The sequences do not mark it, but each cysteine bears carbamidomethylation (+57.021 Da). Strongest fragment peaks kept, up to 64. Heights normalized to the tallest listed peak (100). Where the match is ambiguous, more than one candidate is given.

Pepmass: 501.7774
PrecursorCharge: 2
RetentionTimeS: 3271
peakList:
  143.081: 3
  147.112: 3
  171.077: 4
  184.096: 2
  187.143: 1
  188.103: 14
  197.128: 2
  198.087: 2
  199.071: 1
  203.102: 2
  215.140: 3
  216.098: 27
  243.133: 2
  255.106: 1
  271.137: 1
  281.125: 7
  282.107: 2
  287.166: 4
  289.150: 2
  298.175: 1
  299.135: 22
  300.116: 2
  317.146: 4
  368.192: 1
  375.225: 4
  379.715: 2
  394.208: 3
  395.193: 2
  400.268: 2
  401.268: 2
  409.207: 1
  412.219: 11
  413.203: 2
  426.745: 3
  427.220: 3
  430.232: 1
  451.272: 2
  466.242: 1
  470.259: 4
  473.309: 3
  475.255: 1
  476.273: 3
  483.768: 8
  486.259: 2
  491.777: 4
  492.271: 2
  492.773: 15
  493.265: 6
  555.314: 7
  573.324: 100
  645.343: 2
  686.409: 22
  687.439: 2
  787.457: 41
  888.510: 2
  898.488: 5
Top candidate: NTTIPTK[Succinyl]K, probability 0.98
Mass error: +0.9 ppm
Backbone bonds with an ion: 7 of 7
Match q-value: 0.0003
Order not shown by the fragments: none
Fragment ions: 147.112 (y1) | 187.143 (int(TI-28)) | 188.103 (a2) | 197.128 (int(TI-18)) | 198.087 (b2-18) | 199.071 (b2-17) | 203.102 (int(TT)) | 215.140 (int(TI)) | 216.098 (b2) | 287.166 (y4^2+) | 289.150 (a3) | 299.135 (b3-18) | 300.116 (b3-17) | 317.146 (b3) | 375.225 (y2) | 409.207 (int(PTK[Succinyl]-18)) | 412.219 (b4-18) | 413.203 (b4-17) | 427.220 (int(PTK[Succinyl])) | 430.232 (b4) | 476.273 (y3) | 492.773 (parent-18^2+) | 493.265 (parent-17^2+) | 555.314 (y4-18) | 573.324 (y4) | 686.409 (y5) | 787.457 (y6) | 888.510 (y7)

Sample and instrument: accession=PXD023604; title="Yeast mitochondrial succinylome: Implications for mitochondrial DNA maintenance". Sample: Saccharomyces cerevisiae. Recorded for this sample: material: mitochondria (mitoplasts); genotype: wild type; extract: anti-succinyllysine enrichment. Peptides were generated by digestion with trypsin. The fragmentation method was HCD, and the measurements were made on LTQ Orbitrap Elite.